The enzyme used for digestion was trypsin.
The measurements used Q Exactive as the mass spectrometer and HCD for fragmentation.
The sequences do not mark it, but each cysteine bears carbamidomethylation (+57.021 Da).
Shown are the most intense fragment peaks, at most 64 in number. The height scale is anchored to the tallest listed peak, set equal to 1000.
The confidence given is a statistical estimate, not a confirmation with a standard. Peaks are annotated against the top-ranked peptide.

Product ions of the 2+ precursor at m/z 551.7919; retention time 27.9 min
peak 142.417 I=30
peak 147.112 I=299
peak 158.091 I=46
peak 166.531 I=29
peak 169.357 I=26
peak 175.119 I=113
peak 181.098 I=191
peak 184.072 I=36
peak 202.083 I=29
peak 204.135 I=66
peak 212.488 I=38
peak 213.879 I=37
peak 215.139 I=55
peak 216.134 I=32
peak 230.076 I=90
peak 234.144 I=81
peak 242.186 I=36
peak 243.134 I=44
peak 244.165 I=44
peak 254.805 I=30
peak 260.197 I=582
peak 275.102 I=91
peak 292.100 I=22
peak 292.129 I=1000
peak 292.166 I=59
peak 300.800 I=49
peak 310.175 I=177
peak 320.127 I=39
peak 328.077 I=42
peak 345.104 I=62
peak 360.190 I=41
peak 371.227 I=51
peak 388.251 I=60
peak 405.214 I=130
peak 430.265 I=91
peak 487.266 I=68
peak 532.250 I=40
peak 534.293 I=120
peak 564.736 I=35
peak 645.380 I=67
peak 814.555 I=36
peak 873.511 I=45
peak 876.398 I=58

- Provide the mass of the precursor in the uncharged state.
  Taking the proton mass 1.00728 off the m/z and then multiplying by 2 gives 1101.569 Da.

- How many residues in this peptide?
  Length: 10 residues.

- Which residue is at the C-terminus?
  Lysine, symbol K.

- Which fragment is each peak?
  147.112  y1
202.083  a2
216.134  y2-H2O
230.076  b2
234.144  y2
328.077  b3-NH3
345.104  b3
371.227  y7-NH3²⁺
430.265  y4
873.511  y8

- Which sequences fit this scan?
  1. NDDLSKPVSK, probability 0.98

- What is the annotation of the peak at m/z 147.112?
  m/z 147.112 is identified as y1, representing the last residue (K), charge 1+.

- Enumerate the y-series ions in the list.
  y1, y2, y4 and y8.

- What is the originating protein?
  Sister chromatid cohesion protein PDS5 homolog A (Pds5a, A4L9P7), residues 1284 to 1293.

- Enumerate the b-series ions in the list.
  b2 and b3.